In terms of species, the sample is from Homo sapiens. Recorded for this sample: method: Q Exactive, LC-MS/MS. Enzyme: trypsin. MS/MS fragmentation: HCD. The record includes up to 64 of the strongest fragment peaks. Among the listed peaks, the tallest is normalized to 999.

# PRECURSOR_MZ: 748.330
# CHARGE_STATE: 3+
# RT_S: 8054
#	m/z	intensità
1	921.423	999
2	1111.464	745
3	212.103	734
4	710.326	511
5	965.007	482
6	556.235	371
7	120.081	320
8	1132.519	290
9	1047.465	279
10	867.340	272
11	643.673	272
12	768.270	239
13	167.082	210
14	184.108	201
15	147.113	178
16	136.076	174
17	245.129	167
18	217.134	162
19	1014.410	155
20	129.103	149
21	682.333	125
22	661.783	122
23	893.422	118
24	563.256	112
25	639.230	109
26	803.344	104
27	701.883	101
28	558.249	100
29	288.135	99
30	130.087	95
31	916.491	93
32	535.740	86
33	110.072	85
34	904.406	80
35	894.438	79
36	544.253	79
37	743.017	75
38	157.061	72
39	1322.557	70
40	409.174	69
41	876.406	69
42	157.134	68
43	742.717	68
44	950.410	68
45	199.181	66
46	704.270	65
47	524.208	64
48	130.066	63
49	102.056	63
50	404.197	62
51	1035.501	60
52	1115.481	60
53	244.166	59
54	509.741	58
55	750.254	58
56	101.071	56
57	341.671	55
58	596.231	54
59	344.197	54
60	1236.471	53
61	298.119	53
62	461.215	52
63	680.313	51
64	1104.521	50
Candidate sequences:
  ERYNFPNPNPFVEDDM[+15.9949]DK - high
Modified residues: oxidation on M16 | Elemental formula: C98H139N25O34S | Intensity explained: 75% | Protein: Eukaryotic translation initiation factor 3 subunit D (EIF3D, O15371) | Protein positions: 333-350 | Residues the ladder does not order: E1-N4, M16-D17
Peak assignments:
102.06	a1
120.08	Imm-F
129.10	y1-H2O
130.09	y1-NH3
136.08	Imm-Y
147.11	y1
184.11	int PN-CO
212.10	int PN
217.13	int FP-CO
245.13	int FP
344.20	int PFV
404.20	b6 2+
409.17	y3
461.22	b7 2+
509.74	b8 2+
556.24	y9 2+
558.25	b9-NH3 2+
563.26	b4
639.23	y5
661.78	y11 2+
680.31	b11-NH3 2+
682.33	a5
704.27	y6-CH4SO
710.33	b5
750.25	y6-H2O
768.27	y6
803.34	y7-CH4SO
867.34	y7
893.42	a7
921.42	b7
950.41	y8-CH4SO
1014.41	y8
1047.47	y9-CH4SO
1104.52	a9
1111.46	y9
1115.48	b9-NH3
1132.52	b9
1322.56	y11